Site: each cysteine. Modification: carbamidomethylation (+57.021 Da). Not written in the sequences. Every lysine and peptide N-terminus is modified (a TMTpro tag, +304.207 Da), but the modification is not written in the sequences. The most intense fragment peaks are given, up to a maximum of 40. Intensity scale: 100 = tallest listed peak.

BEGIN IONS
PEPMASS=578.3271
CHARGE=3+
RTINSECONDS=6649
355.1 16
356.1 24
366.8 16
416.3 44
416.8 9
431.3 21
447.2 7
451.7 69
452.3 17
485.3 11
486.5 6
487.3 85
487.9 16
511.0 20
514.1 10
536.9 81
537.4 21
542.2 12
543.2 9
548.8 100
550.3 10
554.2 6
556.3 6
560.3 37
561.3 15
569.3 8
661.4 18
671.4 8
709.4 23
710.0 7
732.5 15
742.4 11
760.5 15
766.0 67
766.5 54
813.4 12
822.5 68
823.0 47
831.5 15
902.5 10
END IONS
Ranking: {"GIDAAVAAVSEELLA": 0.90}
Calculated monoisotopic mass: 1731.9579 Da
Precursor error: +0.9 ppm
Matched intensity: 47%
Cleavages seen: 7 of 14
Protein: Chaperonin GroEL (groEL, A0A291QDT9)
Residues: 118-132
Cleavage: one end was not made by the enzyme
Residues the ladder does not order: G1-A5, V6-A7, S10-E12
What each peak is:
447.2,a2
451.7,b7(2+)
487.3,b8(2+)
536.9,b9(2+)
556.3,y5-H2O
661.4,y6 or b4
709.4,b12(2+)
732.5,b5
742.4,y7-H2O
760.5,y7
766.0,b13(2+)
822.5,b14(2+)
831.5,y8 or b6
902.5,y9 or b7

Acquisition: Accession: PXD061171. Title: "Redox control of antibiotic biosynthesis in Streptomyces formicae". Taxon: Streptomyces formicae. The digest was prepared with trypsin. Instrument = Orbitrap Eclipse; fragmentation = CID. Fragments were measured at unit resolution, so match them within 0.5 m/z.